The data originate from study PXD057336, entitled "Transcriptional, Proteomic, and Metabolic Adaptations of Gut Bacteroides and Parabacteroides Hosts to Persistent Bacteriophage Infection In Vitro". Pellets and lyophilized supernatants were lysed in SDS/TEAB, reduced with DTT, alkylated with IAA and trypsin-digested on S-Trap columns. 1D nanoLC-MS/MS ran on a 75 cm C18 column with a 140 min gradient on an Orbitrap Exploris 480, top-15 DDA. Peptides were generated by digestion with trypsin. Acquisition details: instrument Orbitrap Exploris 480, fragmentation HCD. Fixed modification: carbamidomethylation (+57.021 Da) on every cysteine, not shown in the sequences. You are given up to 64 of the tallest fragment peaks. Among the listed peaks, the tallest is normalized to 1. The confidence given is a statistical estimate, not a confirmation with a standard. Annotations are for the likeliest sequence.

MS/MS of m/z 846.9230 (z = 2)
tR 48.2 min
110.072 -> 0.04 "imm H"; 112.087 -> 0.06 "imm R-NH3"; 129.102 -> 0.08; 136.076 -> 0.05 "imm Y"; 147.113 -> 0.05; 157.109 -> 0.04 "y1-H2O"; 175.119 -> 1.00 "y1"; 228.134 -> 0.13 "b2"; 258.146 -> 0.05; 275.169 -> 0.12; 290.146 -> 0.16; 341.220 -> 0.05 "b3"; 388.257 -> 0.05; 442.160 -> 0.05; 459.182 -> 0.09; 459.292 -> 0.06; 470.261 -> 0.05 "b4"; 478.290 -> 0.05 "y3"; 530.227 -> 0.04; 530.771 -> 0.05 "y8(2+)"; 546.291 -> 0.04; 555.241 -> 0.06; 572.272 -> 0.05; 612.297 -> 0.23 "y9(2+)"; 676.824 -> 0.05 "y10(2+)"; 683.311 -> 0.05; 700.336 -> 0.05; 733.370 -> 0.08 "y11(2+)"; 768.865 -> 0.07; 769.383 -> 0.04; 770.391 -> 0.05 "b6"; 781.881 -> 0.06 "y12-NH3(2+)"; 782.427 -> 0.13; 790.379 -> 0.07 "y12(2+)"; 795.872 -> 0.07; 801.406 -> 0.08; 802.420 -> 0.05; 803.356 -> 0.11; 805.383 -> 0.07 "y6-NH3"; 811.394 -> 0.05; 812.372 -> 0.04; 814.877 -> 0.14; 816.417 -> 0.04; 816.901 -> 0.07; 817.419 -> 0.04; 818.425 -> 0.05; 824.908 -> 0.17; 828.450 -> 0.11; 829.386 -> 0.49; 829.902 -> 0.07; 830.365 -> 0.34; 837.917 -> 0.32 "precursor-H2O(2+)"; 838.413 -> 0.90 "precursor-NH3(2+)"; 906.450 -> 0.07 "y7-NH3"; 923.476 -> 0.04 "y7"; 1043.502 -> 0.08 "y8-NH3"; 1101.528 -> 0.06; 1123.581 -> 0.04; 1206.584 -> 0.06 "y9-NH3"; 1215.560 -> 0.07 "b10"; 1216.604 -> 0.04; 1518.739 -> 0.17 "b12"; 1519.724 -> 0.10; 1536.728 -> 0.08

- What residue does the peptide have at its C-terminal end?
  That is arginine (R).

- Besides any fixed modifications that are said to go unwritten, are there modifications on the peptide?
  Modifications to report: none.

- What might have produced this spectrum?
  INLEYHTTNEFRR
Estimated confidence: confident

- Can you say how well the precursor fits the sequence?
  The m/z calculates to 846.9263, so the error is -3.8 ppm.

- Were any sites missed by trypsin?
  1 altogether: after R12.

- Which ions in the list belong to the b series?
  b2, b3, b4, b6, b10 and b12.